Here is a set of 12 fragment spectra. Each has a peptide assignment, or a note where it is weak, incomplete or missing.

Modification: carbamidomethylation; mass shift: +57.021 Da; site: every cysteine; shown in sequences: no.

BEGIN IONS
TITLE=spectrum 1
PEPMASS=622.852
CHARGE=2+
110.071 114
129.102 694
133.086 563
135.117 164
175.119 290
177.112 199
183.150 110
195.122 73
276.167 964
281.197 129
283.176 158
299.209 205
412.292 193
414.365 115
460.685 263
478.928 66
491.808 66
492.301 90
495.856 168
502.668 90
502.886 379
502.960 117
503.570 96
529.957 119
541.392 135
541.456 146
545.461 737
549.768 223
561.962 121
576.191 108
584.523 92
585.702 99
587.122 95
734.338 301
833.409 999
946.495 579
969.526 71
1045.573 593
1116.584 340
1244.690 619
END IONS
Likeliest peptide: KAVIVQNTDTR
ID confidence: 0.99
Next best: none
Order taken from the database: Q6-D9
Ions assigned: 175.119 y1, 276.167 y2, 281.197 b3-H2O, 299.209 b3, 412.292 b4, 734.338 y6, 833.409 y7, 946.495 y8, 969.526 b9, 1045.573 y9, 1116.584 y10, 1244.690 prec

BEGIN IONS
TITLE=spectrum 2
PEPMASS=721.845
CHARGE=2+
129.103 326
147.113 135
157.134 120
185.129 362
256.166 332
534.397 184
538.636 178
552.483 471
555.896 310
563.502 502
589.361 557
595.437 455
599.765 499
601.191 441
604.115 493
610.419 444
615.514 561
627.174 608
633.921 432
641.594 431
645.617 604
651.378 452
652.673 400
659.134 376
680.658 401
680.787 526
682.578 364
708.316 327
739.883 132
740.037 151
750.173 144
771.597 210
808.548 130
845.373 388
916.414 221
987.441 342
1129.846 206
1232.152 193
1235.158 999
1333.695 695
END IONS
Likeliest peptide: LAAAEAAHTEESSR
ID confidence: 0.90
Next best: none
Order taken from the database: L1-A2, A4-E5, T9-R14
Ions assigned: 157.134 a2, 185.129 b2, 256.166 b3, 708.316 y6, 845.373 y7, 916.414 y8, 987.441 y9

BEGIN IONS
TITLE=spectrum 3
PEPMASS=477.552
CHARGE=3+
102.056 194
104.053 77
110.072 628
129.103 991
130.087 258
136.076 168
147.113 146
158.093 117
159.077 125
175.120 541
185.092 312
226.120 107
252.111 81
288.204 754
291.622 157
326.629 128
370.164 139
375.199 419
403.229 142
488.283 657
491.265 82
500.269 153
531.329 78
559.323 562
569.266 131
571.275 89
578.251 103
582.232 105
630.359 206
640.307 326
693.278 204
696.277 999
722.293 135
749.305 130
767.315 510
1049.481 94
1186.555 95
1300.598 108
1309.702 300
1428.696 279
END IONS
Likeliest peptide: TTSVCM(+15.99)AEVNFR
ID confidence: 0.55
Next best: none
Ions assigned: 102.056 imm E, 104.053 imm M, 158.093 y1-NH3, 175.120 y1, 185.092 b2-H2O, 696.277 b6, 749.305 b7-H2O, 767.315 b7

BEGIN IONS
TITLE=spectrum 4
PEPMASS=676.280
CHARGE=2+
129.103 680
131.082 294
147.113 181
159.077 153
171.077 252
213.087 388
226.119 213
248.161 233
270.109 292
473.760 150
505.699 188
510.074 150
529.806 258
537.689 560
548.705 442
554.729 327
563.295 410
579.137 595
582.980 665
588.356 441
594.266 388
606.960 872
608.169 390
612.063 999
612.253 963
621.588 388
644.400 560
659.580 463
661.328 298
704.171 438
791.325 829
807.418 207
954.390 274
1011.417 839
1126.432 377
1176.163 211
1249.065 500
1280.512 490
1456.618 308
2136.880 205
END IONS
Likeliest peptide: AGPDGYDDSNAGGR
ID confidence: 0.90
Next best: none
Order taken from the database: D7-R14
Ions assigned: 226.119 b3, 270.109 internal-GPD, 612.253 y12(2+), 791.325 y8, 954.390 y9, 1011.417 y10, 1126.432 y11, 1280.512 y13

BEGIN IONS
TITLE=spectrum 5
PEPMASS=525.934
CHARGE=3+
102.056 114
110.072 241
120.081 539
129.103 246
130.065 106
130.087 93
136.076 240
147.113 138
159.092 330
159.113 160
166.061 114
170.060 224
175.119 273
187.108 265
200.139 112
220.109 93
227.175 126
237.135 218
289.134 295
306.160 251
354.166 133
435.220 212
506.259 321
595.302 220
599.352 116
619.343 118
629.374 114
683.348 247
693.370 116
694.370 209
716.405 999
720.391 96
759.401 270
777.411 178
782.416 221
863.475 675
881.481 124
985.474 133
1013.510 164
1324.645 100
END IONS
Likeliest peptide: EELAENLGTIAGSGSK
ID confidence: 0.90
Next best: none
Order taken from the database: E1-L7, G12-S15
Ions assigned: 102.056 a1, 129.103 y1-H2O, 130.087 y1-NH3, 147.113 y1, 354.166 b3-H2O, 435.220 y5, 506.259 y6, 619.343 y7, 720.391 y8, 759.401 y9-H2O, 777.411 y9, 1324.645 b14-H2O

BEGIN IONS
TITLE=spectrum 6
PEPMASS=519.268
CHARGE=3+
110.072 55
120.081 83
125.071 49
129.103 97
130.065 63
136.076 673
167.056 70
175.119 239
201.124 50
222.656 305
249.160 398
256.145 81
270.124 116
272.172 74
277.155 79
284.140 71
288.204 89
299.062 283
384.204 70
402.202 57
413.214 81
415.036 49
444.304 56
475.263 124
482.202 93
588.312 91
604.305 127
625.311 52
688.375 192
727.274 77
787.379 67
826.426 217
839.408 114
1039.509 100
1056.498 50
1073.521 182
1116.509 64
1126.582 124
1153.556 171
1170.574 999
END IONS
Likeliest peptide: VIHGSMVDIETAQR
ID confidence: 0.90
Next best: none
Order taken from the database: V1-M6, V7-D8, T11-Q13
Ions assigned: 110.072 imm H, 175.119 y1, 475.263 y4, 604.305 y5, 625.311 b6, 839.408 b8

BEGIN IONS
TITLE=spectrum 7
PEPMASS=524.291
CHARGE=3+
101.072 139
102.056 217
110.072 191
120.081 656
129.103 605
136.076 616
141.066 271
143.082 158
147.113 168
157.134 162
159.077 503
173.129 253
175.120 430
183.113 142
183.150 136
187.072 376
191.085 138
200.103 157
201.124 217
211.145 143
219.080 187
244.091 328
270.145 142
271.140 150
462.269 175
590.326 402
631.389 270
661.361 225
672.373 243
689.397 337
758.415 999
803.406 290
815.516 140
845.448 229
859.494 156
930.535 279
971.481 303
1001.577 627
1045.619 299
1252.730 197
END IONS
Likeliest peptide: GEGAAAIADALTLNKR
ID confidence: 0.90
Next best: none
Order taken from the database: G1-E2, A4-I7, A10-L11, T12-K15
Ions assigned: 102.056 imm E, 159.077 a2, 175.120 y1, 187.072 b2, 200.103 internal-GAA, 244.091 b3, 271.140 internal-GAAA, 462.269 y14(3+), 631.389 y5, 815.516 y7, 930.535 y8, 1001.577 y9

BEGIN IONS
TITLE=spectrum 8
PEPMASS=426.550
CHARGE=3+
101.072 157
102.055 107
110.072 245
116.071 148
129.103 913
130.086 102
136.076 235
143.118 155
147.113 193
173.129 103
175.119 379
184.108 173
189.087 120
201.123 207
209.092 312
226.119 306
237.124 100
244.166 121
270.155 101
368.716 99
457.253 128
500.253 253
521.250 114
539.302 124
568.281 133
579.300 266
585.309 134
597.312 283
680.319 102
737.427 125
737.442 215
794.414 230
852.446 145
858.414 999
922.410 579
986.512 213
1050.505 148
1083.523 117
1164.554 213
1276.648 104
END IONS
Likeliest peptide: LNKPM(+15.99)ENM(+15.99)LR
ID confidence: 0.90
Next best: none
Order taken from the database: P4-L9
Ions assigned: 102.055 imm E, 175.119 y1, 858.414 y7-CH4SO, 922.410 y7, 986.512 y8-CH4SO, 1050.505 y8, 1164.554 y9

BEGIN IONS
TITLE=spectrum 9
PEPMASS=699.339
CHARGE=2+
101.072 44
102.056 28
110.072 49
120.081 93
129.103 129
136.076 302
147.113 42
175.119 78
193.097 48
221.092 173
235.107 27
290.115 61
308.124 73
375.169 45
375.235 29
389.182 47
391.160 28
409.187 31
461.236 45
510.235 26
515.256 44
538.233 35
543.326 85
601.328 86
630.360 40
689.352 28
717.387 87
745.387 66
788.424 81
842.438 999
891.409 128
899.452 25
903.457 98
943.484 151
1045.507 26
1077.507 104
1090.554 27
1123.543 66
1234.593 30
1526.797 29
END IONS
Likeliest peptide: YGSFTPGSPESLR
ID confidence: 0.99
Next best: none
Order taken from the database: Y1-G2, G7-S8, P9-E10, S11-L12
Ions assigned: 102.056 imm E, 120.081 imm F, 136.076 imm Y, 175.119 y1, 193.097 a2, 221.092 b2, 235.107 internal-SF, 290.115 b3-H2O, 308.124 b3, 375.235 y3, 538.233 b5-H2O, 601.328 y5, 745.387 y7, 842.438 y8, 943.484 y9, 1090.554 y10

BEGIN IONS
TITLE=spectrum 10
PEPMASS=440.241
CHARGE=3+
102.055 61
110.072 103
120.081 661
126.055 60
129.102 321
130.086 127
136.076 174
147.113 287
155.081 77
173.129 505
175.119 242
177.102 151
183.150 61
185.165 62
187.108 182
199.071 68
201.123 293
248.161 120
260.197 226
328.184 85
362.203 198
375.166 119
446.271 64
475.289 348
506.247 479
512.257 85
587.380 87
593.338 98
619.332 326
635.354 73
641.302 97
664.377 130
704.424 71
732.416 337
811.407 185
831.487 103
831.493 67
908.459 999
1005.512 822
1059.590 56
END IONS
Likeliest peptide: SLIPPGLEEAHR
ID confidence: 0.99
Next best: none
Order taken from the database: S1-L2, G6-L7, E9-H11
Ions assigned: 102.055 imm E, 110.072 imm H, 173.129 a2, 175.119 y1, 201.123 b2, 512.257 y4, 641.302 y5, 811.407 y7, 908.459 y8, 1005.512 y9

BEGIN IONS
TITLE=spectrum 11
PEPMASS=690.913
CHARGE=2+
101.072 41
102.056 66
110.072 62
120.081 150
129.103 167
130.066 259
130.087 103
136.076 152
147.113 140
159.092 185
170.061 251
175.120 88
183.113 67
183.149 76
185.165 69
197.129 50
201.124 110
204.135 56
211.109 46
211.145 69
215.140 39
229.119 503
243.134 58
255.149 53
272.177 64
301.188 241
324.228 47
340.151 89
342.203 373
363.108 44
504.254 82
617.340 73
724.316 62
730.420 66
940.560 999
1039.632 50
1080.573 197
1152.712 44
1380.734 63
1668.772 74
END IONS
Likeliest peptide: VELVPLLIGGTNR
ID confidence: 0.99
Next best: none
Order taken from the database: V1-E2, P5-L6, G9-N12
Ions assigned: 102.056 imm E, 175.120 y1, 183.149 internal-PL-CO, 197.129 internal-VP, 201.124 a2, 211.109 b2-H2O, 211.145 internal-PL, 215.140 internal-EL-CO, 229.119 b2, 243.134 internal-EL, 324.228 internal-PLL, 342.203 b3, 504.254 y5, 617.340 y6, 730.420 y7, 940.560 y9, 1039.632 y10, 1152.712 y11

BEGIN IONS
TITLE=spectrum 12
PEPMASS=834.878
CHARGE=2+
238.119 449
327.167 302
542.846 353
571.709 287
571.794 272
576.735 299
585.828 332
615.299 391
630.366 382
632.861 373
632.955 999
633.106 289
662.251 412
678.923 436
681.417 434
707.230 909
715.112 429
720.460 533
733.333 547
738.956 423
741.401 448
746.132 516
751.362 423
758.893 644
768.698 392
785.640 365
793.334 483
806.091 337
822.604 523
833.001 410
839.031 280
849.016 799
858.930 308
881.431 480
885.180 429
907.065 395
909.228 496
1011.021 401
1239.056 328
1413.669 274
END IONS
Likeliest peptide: IMKLGSASDGDEM(+15.99)GGGK
ID confidence: 0.45
Next best: IM(+15.99)KLGSASDGDEMGGGK (0.10)
The site of the modification is ambiguous.
Ions assigned, taking the likeliest candidate: 630.366 b6

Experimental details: The biological source of the sample is Trypanosoma brucei. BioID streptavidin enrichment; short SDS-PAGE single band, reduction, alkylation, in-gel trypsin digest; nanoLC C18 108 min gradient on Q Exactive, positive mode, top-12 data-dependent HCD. Protein cleavage by trypsin. Instrument: Q Exactive. The software merged each recognised isotope cluster into one peak at charge 1.